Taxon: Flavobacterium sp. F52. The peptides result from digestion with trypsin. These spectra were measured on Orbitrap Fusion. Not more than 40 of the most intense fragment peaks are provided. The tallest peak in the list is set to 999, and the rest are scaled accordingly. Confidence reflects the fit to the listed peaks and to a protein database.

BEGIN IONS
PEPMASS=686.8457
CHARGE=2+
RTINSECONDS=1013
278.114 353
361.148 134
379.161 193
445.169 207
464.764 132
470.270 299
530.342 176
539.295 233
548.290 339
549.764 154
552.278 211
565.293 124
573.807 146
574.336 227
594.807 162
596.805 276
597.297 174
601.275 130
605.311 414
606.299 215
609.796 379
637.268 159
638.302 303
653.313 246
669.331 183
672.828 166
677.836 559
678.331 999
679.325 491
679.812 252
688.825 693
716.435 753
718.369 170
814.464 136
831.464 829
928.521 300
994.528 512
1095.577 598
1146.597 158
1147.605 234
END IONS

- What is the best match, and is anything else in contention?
  YNTYDSVNIRK (0.99)

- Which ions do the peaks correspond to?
  b2+ at 278.11, b3-H2O+ at 361.15, b3+ at 379.16, y4+ at 530.34, y9-H2O++ at 539.30, y9++ at 548.29, y10-NH3++ at 596.81, y10++ at 605.31, p-H2O++ at 677.84, p-NH3++ at 678.33, y6+ at 716.44, y7+ at 831.46, y8+ at 994.53, y9+ at 1095.58